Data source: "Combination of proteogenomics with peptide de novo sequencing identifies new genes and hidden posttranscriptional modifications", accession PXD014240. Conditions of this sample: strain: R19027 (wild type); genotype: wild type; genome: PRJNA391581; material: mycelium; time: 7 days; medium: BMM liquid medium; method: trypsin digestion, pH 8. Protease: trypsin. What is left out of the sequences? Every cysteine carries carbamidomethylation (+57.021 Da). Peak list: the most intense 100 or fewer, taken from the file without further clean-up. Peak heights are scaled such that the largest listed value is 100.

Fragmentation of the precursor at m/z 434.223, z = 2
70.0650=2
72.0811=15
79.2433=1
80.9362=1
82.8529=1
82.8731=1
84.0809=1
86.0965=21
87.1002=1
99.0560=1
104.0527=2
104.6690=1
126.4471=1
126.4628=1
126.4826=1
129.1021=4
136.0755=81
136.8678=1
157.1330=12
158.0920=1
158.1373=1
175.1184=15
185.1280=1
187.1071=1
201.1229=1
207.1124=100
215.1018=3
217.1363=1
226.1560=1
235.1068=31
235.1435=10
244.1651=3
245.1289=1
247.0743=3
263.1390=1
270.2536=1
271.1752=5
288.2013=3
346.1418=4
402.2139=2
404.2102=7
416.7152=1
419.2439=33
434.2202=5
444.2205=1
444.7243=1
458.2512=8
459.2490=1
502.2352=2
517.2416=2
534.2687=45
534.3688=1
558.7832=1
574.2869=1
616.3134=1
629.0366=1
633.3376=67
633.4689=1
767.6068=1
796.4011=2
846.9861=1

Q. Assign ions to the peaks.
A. 175.12 [y1]; 288.20 [y2]; 419.24 [y3]; 534.27 [y4]; 633.34 [y5]; 796.40 [y6]; 235.11 [b2]; 158.09 [y1-NH3]; 271.18 [y2-NH3]; 402.21 [y3-NH3]; 517.24 [y4-NH3]; 616.31 [y5-NH3]; 207.11 [a2]; 434.22 [precursor(2+)]; 187.11 [internal VD-CO]; 215.10 [internal VD]; 217.14 [internal MI-CO]; 235.14 [internal YV-CO]; 245.13 [internal MI]; 247.07 [internal DM]; 263.14 [internal YV]; 346.14 [internal VDM]; 72.08 [imm(V)]; 86.10 [imm(L/I)]; 104.05 [imm(M)]; 136.08 [imm(Y)]; 87.10 [imm(L/I) iso1]

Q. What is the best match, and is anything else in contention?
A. AYVDMIR
Match confidence: 99%
Lower-ranked matches: -

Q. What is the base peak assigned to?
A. Peak m/z 207.1124 -> a2: the first 2 residues (AY), charge 1+, minus CO.

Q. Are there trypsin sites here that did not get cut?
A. It has none.

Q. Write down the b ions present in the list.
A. b2.